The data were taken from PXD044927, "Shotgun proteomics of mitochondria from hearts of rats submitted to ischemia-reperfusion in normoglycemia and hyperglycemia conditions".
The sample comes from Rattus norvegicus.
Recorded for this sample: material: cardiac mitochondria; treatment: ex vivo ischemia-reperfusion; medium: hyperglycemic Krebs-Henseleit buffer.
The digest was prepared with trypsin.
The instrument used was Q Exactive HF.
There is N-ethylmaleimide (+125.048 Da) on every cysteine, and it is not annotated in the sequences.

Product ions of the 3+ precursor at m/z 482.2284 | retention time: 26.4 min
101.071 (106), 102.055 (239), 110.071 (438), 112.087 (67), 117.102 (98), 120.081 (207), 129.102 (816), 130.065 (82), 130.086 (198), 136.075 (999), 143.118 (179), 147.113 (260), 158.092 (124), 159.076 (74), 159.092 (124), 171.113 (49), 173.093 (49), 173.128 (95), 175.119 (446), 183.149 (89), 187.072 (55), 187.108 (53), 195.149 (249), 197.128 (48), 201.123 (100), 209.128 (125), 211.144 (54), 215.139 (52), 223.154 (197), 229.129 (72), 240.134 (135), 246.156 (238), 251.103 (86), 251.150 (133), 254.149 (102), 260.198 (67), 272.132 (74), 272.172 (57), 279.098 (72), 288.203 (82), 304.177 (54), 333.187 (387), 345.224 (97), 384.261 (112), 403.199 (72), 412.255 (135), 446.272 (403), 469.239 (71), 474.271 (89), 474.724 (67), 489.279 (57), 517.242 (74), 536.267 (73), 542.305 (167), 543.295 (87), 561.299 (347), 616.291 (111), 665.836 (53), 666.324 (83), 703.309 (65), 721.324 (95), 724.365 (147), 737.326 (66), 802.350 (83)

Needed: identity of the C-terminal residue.
That is arginine (R).

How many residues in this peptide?
It contains 12 residues.

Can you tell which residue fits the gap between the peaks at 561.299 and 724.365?
Peak-to-peak difference 163.066; matches tyrosine (Y), residue mass 163.063.

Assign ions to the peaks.
- y1, 175.119
- y2, 246.156
- y3, 333.187
- y4, 446.272
- y5, 561.299
- y6, 724.365
- y1-NH3, 158.092
- y2-NH3, 229.129
- b2-H2O, 240.134
- b3-H2O, 403.199
- b4-H2O, 517.242
- b6-H2O, 703.309
- a1, 102.055
- SA internal, 159.076
- LS-CO internal, 173.128
- AD internal, 187.072
- LS internal, 201.123
- DY-CO internal, 251.103
- DY internal, 279.098
- imm(R-NH3), 112.087
- imm(Y), 136.075

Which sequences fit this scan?
  EKYNADYDLSAR [99%]

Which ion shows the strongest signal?
m/z 136.075 = imm(Y); the immonium ion of tyrosine.

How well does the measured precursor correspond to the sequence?
Referenced to the computed m/z of 482.2283, the error is +0.2 ppm.